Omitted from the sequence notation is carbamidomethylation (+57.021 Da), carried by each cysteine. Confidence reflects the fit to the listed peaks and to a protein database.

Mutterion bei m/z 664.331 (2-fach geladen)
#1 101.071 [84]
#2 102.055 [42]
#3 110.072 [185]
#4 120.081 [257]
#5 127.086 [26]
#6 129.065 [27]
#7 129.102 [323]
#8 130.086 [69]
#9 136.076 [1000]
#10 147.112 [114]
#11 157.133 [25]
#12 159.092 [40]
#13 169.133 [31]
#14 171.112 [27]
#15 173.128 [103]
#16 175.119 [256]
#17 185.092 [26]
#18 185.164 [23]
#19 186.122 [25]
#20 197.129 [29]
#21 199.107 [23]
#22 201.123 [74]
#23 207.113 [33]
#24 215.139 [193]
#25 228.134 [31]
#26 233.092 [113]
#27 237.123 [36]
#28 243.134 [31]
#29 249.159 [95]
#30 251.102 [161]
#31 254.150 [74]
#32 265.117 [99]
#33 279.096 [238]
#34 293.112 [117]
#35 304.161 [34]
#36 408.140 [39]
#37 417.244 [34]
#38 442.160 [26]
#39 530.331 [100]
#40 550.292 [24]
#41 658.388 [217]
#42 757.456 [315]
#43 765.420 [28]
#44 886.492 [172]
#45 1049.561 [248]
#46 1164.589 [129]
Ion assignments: 101.071 is Imm-Q, 102.055 is Imm-E, 136.076 is Imm-Y, 175.119 is y1, 215.139 is internal-LE-CO, 228.134 is internal-VQ, 243.134 is internal-LE, 251.102 is a2, 265.117 is internal-YE-CO, 279.096 is b2, 293.112 is internal-YE, 304.161 is y2, 408.140 is internal-DYE, 417.244 is y3, 442.160 is b3, 530.331 is y4, 658.388 is y5, 757.456 is y6, 886.492 is y7, 1049.561 is y8, 1164.589 is y9
Proposed peptide: YDYEVQLLER (99%)
Molecular formula: C60H90N14O20
Share of listed intensity explained: 66%
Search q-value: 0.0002
From protein: Uncharacterized protein (DPMN_081111, A0A9D3Y7F7)
Residues: 27-36
Protein's organism: Dreissena polymorpha
Residues whose order the peaks leave open: none

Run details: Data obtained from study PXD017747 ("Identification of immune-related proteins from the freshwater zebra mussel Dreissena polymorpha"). This sample is of Dreissena polymorpha origin. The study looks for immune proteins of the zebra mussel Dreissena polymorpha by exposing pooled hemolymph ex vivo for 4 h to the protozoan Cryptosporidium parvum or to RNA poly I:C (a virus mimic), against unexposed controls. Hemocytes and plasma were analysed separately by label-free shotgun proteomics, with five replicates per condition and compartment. Protein cleavage by trypsin. The instrument was Q Exactive HF.